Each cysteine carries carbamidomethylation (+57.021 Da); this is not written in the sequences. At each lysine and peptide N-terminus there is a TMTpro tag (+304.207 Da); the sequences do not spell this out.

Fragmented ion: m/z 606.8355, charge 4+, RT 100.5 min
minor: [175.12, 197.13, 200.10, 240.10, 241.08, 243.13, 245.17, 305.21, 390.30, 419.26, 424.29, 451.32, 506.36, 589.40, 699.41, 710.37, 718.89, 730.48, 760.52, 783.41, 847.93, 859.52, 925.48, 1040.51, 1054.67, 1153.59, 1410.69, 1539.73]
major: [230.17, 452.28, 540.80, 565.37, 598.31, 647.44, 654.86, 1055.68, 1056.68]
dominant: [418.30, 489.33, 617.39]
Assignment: IAQLEEQLDNETKER (99%)
Molecular formula: C91[13C]14H176N24[15N]4O36
Precursor mass error: -1.0 ppm
Share of listed intensity explained: 58%
Organism: Homo sapiens
Residues the ladder does not order: N10-E11, T12-E14
Fragment ions:
b3+	617.39
b2+	489.33
b1+	418.30
y8++	654.86
y6++	540.80
y7++	598.31
intact tag	305.21
y10++	783.41
b4+	730.48
y1+	175.12
a1+	390.30
y9++	718.89
a3+	589.40
y9-NH3++	710.37
y11++	847.93
LE internal	243.13
b5+	859.52
y4++	419.26
AQ internal	200.10

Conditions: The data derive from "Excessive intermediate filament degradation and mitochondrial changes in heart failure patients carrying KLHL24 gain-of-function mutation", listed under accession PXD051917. The origin of the sample is Homo sapiens. Protease used: trypsin. For these measurements the instrument was Orbitrap Exploris 480 and fragmentation was done by HCD.